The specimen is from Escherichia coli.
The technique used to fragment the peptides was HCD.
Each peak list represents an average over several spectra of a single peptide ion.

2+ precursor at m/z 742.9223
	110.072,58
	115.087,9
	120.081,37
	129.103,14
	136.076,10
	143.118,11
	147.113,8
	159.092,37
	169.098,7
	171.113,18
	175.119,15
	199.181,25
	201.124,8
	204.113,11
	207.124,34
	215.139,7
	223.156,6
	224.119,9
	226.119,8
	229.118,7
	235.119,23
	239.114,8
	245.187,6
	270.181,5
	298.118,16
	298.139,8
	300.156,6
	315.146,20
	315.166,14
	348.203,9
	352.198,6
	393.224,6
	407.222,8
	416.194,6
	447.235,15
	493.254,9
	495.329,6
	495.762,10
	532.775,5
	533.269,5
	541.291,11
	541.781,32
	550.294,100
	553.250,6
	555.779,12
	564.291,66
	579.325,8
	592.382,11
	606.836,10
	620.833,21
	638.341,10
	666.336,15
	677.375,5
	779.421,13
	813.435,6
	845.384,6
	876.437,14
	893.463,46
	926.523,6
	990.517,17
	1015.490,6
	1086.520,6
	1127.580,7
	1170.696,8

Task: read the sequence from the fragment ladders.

At charge 2+, a precursor m/z of 742.9223 gives a neutral mass of 1483.830 Da.

y ions read from the C-terminal end; the starting point is water plus a proton (19.018):
y2 245.187: +226.169 = a gap consistent with L/I + L/I
y4 495.329: +250.142 = maybe H + L/I; order not shown
y5 592.382: +97.053 = P
y ion 1170.696: +578.314 = residues left unassigned
From the last y ion up to MH+: 314.14 = maybe Q + W; order not shown

b-ion ladder, read starting at the N-terminus, from a single proton (1.007):
b2 315.146: +314.139 = maybe Q + W; order not shown
b3 416.194: +101.048 = T
b4 553.250: +137.056 = H
b5 666.336: +113.086 = L/I
b6 779.421: +113.085 = L/I
b7 893.463: +114.042 = N
b8 990.517: +97.054 = P
b9 1127.580: +137.063 = H
Difference between MH+ less water and the last b ion: 339.25 = residues left unassigned

From b 1127.580, y 245.187 and the neutral mass: 113.08 = L/I

Putting the steps together: <gap 314.139>THLLNPHL<gap 226.169>. This is not a full sequence. L = Leu or Ile.

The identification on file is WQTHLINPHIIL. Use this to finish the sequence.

WQ weighs 314.138, for the gap of 314.139.
IL weighs 226.168, for the gap of 226.169.
The whole peptide comes to 1483.830 Da, against 1483.830 measured.

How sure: almost certain, 99%
Ions assigned: 110.072 is imm. H, 159.092 is imm. W, 207.124 is internal PH-CO, 235.119 is internal PH, 239.114 is internal TH, 245.187 is y2, 298.118 is b2-NH3, 315.146 is b2, 348.203 is internal PHI, 352.198 is internal THL, 416.194 is b3, 447.235 is b7^2+, 495.329 is y4, 495.762 is b8^2+, 553.250 is b4, 555.779 is b9-NH3^2+, 564.291 is b9^2+, 592.382 is y5, 620.833 is b10^2+, 638.341 is a5, 666.336 is b5, 677.375 is b11^2+, 779.421 is b6, 876.437 is b7-NH3, 893.463 is b7, 990.517 is b8, 1127.580 is b9, 1170.696 is y10